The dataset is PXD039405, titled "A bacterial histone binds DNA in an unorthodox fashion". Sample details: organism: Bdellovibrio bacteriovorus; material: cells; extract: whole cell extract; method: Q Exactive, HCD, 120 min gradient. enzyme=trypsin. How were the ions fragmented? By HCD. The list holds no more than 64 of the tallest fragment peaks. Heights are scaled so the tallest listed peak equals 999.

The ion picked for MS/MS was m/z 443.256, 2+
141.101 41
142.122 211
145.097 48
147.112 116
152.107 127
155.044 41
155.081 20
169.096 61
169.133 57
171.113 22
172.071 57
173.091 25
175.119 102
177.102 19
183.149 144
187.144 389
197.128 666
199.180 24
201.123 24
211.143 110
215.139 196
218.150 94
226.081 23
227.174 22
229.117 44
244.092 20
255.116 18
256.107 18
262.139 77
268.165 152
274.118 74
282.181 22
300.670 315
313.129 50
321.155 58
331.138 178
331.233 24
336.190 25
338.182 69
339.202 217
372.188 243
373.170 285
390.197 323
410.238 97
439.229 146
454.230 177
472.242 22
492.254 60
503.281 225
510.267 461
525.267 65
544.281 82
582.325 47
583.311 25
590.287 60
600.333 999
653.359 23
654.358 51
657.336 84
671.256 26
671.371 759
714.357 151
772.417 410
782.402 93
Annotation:
y1+: 147.112
y2+: 262.139
y3+: 390.197
y4+: 503.281
y5+: 600.333
y5++: 300.670
y6+: 671.371
y6++: 336.190
y7+: 772.417
b2+: 215.139
y3-H2O+: 372.188
y3-NH3+: 373.170
y5-H2O+: 582.325
y5-NH3+: 583.311
y6-H2O+: 653.359
b2-H2O+: 197.128
b3-H2O+: 268.165
a2+: 187.144
int(AP-CO): 141.101
int(TA-CO): 145.097
int(TA-H2O): 155.081
int(AP): 169.096
int(TA): 173.091
int(PI-CO): 183.149
int(PI): 211.143
int(QD): 244.092
int(API): 282.181
int(PIQ): 339.202
int(APIQ): 410.238
int(PIQD): 454.230
Peptide candidates:
#1 LTAPIQDK [99%]
Mods: none; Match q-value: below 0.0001; Protein match: Adventurous gliding motility protein U (agmU, Q6MMZ1); Taxon: Bdellovibrio bacteriovorus; Precursor neutral mass: 884.497 Da
Probable co-eluting peptide: GNGFATYR, charge 2, m/z 443.21; its peaks: b2+ 172.071, y1+ 175.119, y2+ 338.182, y3+ 439.229, y4+ 510.267, y5+ 657.336, y6+ 714.357